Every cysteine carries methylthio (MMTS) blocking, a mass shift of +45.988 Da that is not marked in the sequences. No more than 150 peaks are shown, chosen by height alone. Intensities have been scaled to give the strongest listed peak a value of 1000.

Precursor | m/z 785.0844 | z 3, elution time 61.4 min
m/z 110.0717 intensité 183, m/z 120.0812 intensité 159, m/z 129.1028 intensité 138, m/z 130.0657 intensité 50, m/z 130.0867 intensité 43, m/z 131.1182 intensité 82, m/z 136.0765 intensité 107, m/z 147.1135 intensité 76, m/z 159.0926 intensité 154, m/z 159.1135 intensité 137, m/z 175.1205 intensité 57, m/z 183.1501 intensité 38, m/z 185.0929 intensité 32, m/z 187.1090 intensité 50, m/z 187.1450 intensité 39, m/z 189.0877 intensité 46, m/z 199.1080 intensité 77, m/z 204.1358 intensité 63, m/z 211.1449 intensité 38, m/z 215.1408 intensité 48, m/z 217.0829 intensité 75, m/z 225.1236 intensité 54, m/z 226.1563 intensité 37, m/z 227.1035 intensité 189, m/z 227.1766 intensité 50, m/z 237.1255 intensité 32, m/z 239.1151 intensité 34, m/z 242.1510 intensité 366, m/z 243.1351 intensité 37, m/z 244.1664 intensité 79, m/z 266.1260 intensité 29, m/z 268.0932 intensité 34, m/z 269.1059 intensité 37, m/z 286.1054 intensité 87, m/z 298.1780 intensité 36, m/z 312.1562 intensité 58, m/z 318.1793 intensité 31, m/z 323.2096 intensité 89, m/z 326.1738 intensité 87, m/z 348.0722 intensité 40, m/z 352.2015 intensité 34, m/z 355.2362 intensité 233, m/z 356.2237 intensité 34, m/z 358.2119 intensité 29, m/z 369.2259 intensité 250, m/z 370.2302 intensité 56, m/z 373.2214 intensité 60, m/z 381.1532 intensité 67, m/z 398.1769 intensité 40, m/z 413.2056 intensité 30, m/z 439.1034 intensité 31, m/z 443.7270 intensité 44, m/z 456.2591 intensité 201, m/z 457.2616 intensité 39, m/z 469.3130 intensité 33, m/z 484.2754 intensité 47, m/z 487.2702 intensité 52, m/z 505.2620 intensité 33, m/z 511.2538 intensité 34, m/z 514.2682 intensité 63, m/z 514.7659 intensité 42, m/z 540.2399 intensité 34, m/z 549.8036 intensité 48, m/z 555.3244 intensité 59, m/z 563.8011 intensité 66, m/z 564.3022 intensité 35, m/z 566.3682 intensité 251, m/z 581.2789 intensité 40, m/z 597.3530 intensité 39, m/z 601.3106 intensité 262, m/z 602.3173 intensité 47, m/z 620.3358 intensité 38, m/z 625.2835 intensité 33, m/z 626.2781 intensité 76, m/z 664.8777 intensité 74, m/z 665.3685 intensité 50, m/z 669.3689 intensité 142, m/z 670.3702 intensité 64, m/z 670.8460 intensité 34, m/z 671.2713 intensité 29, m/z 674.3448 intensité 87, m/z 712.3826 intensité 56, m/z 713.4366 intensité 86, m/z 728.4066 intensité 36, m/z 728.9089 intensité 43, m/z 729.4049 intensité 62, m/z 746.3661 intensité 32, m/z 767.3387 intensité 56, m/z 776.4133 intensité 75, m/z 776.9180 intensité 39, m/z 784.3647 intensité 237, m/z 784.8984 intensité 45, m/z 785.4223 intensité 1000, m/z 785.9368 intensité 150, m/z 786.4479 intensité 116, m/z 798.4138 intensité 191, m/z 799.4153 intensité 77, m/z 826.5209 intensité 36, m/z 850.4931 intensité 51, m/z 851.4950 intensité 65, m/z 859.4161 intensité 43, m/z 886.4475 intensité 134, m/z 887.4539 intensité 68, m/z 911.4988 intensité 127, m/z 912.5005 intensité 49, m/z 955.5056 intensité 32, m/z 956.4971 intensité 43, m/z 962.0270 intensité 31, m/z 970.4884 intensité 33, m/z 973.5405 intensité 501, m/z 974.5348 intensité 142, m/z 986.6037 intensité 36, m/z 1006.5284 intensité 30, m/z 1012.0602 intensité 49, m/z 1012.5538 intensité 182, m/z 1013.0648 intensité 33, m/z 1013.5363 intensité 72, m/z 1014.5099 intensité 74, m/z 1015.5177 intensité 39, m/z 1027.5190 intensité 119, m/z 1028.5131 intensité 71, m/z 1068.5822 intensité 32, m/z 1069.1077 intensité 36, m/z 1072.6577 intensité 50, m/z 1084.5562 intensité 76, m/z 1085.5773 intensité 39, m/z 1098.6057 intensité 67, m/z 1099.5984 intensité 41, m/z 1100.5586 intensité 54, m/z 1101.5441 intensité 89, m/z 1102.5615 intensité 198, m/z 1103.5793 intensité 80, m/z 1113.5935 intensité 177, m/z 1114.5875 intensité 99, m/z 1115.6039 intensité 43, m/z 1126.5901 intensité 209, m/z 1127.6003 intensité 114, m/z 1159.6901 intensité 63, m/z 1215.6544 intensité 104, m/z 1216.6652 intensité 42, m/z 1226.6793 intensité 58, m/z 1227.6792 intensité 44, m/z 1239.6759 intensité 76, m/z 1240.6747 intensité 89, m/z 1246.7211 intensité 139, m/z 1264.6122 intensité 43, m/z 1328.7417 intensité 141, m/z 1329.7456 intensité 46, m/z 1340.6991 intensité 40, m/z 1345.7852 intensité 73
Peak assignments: 120.08 imm. F | 129.10 y1-H2O+ | 130.09 y1-NH3+ | 147.11 y1+ | 159.09 imm. W | 187.11 a2+ | 204.14 y2+ | 312.16 b3+ | 318.18 y3+ | 355.24 int(LQL) | 484.28 int(QLLE) | 487.27 y8++ | 601.31 y5+ | 602.32 y5+ M+1 | 664.88 y11++ | 712.38 y6-NH3+ | 728.91 y12++ | 729.40 y6+ | 767.34 b7-NH3+ | 955.51 y16-H2O++ | 956.50 y8-NH3+ | 973.54 y8+ | 1012.55 y17-H2O++ | 1084.56 y9-H2O+ | 1102.56 y9+ | 1215.65 y10+ | 1216.67 y10+ M+1 | 1328.74 y11+ | 1329.75 y11+ M+1
Candidates:
1) VDPNSDRLQLLEPFKPWNGK (prob. 99%)
Modified residues: none; Elemental formula: C107H165N29O31; Monoisotopic mass: 2352.2226 Da; Error: +3.7 ppm; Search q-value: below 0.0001; Protein match: Homocitrate dehydratase, mitochondrial (ACO2, P39533); Protein positions: 562-581; Protein's organism: Saccharomyces cerevisiae; Neutral mass: 2352.231 Da; Order not fixed by the main ion series: V1-P3, N4-L8, P13-F14, P16-W17

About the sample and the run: The sample under study is from Saccharomyces cerevisiae. Sample conditions: material: mitochondria; method: Orbitrap Exploris 480, DDA positive mode. Digestion protease: trypsin.